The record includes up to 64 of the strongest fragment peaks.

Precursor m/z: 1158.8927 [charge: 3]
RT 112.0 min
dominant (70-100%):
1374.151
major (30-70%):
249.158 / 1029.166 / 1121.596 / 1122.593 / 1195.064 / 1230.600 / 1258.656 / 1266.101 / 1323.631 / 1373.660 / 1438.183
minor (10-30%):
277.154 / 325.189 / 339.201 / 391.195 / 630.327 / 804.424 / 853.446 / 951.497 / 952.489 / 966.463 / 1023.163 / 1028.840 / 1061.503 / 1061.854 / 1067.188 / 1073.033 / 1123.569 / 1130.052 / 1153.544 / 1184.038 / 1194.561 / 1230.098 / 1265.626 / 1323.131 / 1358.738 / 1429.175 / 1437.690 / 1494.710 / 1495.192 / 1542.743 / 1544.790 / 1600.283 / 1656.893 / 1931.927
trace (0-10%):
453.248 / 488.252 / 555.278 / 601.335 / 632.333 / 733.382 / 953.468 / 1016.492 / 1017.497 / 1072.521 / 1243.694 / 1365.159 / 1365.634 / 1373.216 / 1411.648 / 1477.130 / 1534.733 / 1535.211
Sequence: YLNPLQTDAAENNVC(cam)DIN(deam)AVHGLFATGTIEGR
Reliability: 90%
PTMs: carbamidomethylation on C15 and deamidation on N18 | Chemical formula: C149H232N42O52S | Monoisotopic mass: 3473.6521 Da | Explained intensity: 68% | From protein: Nucleolar protein 10 (Nol10, G3HB02) | Protein's organism: Cricetulus griseus | Measured neutral mass: 3473.656 Da | Residues the ladder does not order: Y1-L2, N13-V14, C15-D16, I17-V20, G22-L23, G27-R32
Assignments:
m/z 249.16: a2
m/z 277.15: b2
m/z 325.19: int(LNP)
m/z 339.20: int(PLQ)
m/z 391.20: b3
m/z 453.25: int(NPLQ)
m/z 488.25: b4
m/z 555.28: int(PLQTD)
m/z 601.34: b5
m/z 632.33: y6
m/z 733.38: y7
m/z 804.42: y8
m/z 951.50: y9
m/z 966.46: y18(2+)
m/z 1016.49: b9
m/z 1017.50: b9 13C
m/z 1073.03: y20(2+)
m/z 1121.60: y11
m/z 1122.59: y11 13C
m/z 1130.05: y21(2+)
m/z 1194.56: y22(2+)
m/z 1195.06: y22(2+) 13C
m/z 1230.10: y23(2+)
m/z 1230.60: y23(2+) 13C
m/z 1258.66: y12
m/z 1265.63: y24(2+)
m/z 1323.13: y25(2+)
m/z 1323.63: y25(2+) 13C
m/z 1373.66: y26(2+)
m/z 1374.15: y26(2+) 13C
m/z 1429.18: y27-NH3(2+)
m/z 1437.69: y27(2+)
m/z 1438.18: y27(2+) 13C
m/z 1542.74: y29(2+)
m/z 1656.89: y16
m/z 1931.93: y18

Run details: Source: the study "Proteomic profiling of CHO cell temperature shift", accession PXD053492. The sample originates from Cricetulus griseus. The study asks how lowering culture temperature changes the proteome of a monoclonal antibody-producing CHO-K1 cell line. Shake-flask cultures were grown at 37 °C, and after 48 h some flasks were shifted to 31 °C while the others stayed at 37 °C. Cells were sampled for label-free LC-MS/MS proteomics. Experimental condition: strain: CHO-K1 (monoclonal antibody producing); material: cells; medium: SFM-II; treatment: 37 °C (no shift). Cleavage enzyme: trypsin. Instrument: Orbitrap Eclipse (fragmentation by HCD).